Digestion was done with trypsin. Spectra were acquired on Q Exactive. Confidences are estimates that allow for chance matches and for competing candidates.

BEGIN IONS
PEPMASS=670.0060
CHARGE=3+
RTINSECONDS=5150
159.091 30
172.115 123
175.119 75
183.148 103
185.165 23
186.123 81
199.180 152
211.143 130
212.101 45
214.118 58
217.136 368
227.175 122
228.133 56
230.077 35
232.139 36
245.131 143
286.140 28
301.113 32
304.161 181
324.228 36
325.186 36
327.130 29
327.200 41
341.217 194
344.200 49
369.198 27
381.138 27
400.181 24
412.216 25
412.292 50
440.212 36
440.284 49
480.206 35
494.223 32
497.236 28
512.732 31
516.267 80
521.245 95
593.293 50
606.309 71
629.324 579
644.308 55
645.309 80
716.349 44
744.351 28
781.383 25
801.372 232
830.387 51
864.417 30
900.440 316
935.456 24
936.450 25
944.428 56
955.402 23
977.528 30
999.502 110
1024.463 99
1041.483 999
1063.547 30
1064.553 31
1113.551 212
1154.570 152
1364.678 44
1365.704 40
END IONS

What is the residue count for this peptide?
Number of residues: 18.

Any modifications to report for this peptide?
Modifications to report: none.

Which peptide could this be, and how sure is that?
{"MIVADNPIIPNNAEFHGR": "very high, 99%"}

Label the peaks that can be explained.
| m/z | ion |
|---|---|
| 175.119 | y1 |
| 232.139 | y2 |
| 369.198 | y3 |
| 516.267 | y4 |
| 645.309 | y5 |
| 716.349 | y6 |
| 830.387 | y7 |
| 944.428 | y8 |
| 1041.483 | y9 |
| 521.245 | y9 2+ |
| 1154.570 | y10 |
| 245.131 | b2 |
| 344.200 | b3 |
| 644.308 | b6 |
| 1024.463 | y9-NH3 |
| 512.732 | y9-NH3 2+ |
| 217.136 | a2 |
| 286.140 | internal VAD |
| 301.113 | internal ADN |
| 324.228 | internal PII |
| 325.186 | internal NPI |
| 327.130 | internal DNP |
| 400.181 | internal VADN |
| 440.212 | internal DNPI |

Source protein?
dihydropyrimidinase (MEDL_35967, A0A8S3SMY3), residues 471 to 488.